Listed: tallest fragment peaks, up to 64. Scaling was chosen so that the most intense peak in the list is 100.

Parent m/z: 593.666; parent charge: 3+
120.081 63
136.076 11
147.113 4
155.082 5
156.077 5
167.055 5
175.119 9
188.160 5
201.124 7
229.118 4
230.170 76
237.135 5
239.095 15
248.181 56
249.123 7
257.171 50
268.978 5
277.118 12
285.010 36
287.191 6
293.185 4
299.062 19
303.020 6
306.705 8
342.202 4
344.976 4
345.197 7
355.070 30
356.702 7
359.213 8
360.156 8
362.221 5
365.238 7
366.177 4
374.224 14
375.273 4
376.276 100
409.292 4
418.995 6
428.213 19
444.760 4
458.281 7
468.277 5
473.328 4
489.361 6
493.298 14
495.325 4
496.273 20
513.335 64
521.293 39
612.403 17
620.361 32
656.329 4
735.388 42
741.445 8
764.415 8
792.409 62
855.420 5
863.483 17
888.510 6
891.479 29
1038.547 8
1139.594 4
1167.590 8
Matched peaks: y1 at 376.276; cleaved tag at 230.170; y2 at 513.335; immonium F at 120.081; b6 at 792.409; y2^2 at 257.171; b5 at 735.388; b3 at 521.293; b4 at 620.361; b7 at 891.479; a7 at 863.483; y3 at 612.403; a3 at 493.298; b2 at 374.224; internal FE at 277.118; b8 at 1038.547; y3^2 at 306.705; a6 at 764.415; y4 at 741.445; b9 at 1167.590; internal FE-CO at 249.123; internal EV-CO at 201.124; y5 at 888.510; b1 at 287.191; y4-H2O^2 at 362.221; internal VH at 237.135; y5^2 at 444.760; internal EV at 229.118; a9 at 1139.594; internal EVH at 366.177; y2-H2O at 495.325
Putative peptide: (tmt)-GSFVN(deam)GVFEVHK(tmt) (confidence 99%)
Modifications: a TMT 6/10/11-plex tag on the N-terminus, deamidation on N5 and a TMT 6/10/11-plex tag on K12
Calculated mass: 1777.9769 Da
Bond coverage: 11 of 11
Organism: Homo sapiens
Observed mass: 1777.976 Da

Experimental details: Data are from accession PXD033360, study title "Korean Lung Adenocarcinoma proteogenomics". Origin (species): Homo sapiens. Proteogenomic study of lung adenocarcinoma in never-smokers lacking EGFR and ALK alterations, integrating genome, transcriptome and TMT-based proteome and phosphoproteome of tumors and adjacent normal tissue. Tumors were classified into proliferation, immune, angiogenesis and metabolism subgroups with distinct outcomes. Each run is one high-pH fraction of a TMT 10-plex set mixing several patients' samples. The digesting enzyme was trypsin. The instrument in this experiment was Q Exactive; ions were fragmented by HCD.